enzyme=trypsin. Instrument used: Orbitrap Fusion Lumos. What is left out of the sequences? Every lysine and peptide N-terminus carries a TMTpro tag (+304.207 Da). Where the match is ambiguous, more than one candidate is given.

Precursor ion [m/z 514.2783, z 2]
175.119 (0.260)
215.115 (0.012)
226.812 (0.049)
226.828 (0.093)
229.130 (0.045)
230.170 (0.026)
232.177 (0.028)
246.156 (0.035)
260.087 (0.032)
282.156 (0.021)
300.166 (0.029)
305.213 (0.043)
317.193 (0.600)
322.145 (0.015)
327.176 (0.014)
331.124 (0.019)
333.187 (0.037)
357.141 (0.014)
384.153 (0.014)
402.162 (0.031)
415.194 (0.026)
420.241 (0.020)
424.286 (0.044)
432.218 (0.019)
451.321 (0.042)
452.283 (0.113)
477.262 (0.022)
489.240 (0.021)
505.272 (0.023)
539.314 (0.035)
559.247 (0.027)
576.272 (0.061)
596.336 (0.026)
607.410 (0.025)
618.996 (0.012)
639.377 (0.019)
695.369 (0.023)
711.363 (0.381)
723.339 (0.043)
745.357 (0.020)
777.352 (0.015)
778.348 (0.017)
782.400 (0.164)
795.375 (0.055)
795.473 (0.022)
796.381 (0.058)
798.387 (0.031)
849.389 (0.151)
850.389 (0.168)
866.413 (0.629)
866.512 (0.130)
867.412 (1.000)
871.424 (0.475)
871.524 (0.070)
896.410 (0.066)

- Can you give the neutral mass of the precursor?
  1026.542 Da, found by subtracting 1.00728 from the m/z and multiplying the difference by 2.

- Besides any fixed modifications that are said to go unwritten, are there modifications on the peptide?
  No, none to report.

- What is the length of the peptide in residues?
  It has 7 residues.

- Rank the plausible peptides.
  1. FSGDAAR: 99%

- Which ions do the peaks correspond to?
  175.119,y(1)
229.130,y(2)-NH3
246.156,y(2)
260.087,SGD internal
300.166,y(3)-NH3
305.213,whole tag
317.193,y(3)
331.124,SGDA internal
415.194,y(4)-NH3
424.286,a(1)
432.218,y(4)
452.283,b(1)
489.240,y(5)
505.272,prec-H2O 2+
539.314,b(2)
559.247,y(6)-NH3
576.272,y(6)
596.336,b(3)
711.363,b(4)
782.400,b(5)

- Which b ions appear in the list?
  b1, b2, b3, b4 and b5.